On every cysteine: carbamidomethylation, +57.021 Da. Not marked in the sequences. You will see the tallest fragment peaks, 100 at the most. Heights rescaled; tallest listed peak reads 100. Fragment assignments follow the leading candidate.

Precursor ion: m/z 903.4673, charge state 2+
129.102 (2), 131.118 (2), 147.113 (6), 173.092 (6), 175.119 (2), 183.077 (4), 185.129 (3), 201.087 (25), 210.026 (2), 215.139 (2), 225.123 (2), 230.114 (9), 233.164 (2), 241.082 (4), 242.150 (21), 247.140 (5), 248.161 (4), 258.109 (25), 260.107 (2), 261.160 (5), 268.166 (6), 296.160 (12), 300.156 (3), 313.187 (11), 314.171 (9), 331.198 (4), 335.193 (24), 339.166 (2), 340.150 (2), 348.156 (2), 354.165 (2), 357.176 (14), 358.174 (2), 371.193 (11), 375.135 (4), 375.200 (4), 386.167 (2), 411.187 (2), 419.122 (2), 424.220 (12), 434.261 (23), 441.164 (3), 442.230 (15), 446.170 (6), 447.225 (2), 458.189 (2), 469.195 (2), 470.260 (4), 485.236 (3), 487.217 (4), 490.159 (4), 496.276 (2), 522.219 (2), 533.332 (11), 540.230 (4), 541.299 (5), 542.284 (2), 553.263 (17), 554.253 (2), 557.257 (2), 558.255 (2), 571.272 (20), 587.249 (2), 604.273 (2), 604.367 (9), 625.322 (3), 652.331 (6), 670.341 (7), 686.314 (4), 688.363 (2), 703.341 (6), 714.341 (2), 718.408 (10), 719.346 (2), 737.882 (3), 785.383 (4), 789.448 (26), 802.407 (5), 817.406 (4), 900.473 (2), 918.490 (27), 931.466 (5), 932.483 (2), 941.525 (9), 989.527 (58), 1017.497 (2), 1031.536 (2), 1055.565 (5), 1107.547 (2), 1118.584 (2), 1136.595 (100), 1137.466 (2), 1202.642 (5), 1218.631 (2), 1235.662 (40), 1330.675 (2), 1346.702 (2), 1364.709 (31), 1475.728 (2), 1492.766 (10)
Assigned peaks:
y1-H2O: 129.102
y1: 147.113
a2: 173.092
b2-H2O: 183.077
int. AL: 185.129
b2: 201.087
int. QE-CO: 230.114
int. LQ: 242.150
y2: 248.161
int. QE: 258.109
b3-H2O: 296.160
int. ALQ: 313.187
b3: 314.171
y3: 335.193
int. QEV-H2O: 339.166
int. FAE: 348.156
int. QEV: 357.176
int. LQE: 371.193
int. AEAN: 386.167
b4-H2O: 424.220
y4: 434.261
b4: 442.230
int. EVFA: 447.225
int. LQEV: 470.260
y5: 533.332
b5-H2O: 553.263
b5: 571.272
y6: 604.367
b6-H2O: 652.331
b6: 670.341
y7: 718.408
y14-H2O++: 737.882
y8: 789.448
b7: 817.406
y9-H2O: 900.473
y9: 918.490
y10: 989.527
b9: 1017.497
y11-H2O: 1118.584
y11: 1136.595
y12-NH3: 1218.631
y12: 1235.662
y13-H2O: 1346.702
y13: 1364.709
y14-NH3: 1475.728
y14: 1492.766
Match: EALQEVFAEANAVVSTK
Confidence: 99%
Other candidates: none in contention
Chemical formula: C79H128N20O28; Theoretical neutral mass: 1804.9207 Da; Precursor mass error: -0.4 ppm; Order not shown by the fragments: E1-A2

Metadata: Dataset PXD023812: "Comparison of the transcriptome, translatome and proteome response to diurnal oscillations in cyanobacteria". The sample originates from Synechocystis sp. PCC 6803 substr. GT-I. Sample conditions: strain: PCC 6803 substrain GT-I; material: cells; medium: BG-11; setting: turbidostat photobioreactor, artificial day-night light regime, 7% CO2. Digestion: trypsin. Instrument: Q Exactive HF, HCD.